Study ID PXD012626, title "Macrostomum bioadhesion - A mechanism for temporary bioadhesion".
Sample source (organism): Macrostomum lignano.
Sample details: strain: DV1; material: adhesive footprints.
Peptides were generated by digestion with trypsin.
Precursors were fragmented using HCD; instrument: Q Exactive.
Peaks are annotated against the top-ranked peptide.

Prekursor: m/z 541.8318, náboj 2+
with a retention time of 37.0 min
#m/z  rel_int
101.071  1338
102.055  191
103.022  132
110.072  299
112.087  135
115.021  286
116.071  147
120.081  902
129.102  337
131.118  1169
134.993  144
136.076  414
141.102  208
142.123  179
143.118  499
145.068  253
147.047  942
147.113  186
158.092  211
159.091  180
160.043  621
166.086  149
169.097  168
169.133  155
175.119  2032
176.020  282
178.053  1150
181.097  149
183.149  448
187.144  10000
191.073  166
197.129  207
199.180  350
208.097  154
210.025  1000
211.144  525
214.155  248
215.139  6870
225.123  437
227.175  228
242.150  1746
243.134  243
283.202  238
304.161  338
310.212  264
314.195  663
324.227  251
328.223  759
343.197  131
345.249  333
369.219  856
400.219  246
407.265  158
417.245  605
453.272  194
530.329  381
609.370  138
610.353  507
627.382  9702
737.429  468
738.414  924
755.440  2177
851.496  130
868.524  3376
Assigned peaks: 101.07: Q immonium | 102.06: E immonium | 112.09: R-17 immonium | 158.09: y1-17 | 175.12: y1 | 183.15: int PI-28 | 187.14: a2 | 197.13: b2-18 | 199.18: int LL-28 | 211.14: int PI | 214.16: int LQ-28 | 215.14: b2 | 225.12: int LE-18 | 227.18: int LL | 242.15: int LQ | 243.13: int LE | 304.16: y2 | 310.21: b3-18 | 314.20: y5^2+ | 324.23: int PIL | 328.22: b3 | 369.22: y6-18^2+ | 400.22: y3-17 | 417.25: y3 | 453.27: int PILE | 530.33: y4 | 609.37: y5-18 | 610.35: y5-17 | 627.38: y5 | 737.43: y6-18 | 738.41: y6-17 | 755.44: y6 | 851.50: y7-17 | 868.52: y7
Candidate: TLLQPILER
Confidence: 99%
PTMs: none | Molecular formula: C49H87N13O14 | Theoretical neutral mass: 1081.6495 Da | Precursor error: -0.5 ppm | Explained intensity: 81% | Neutral mass: 1081.649 Da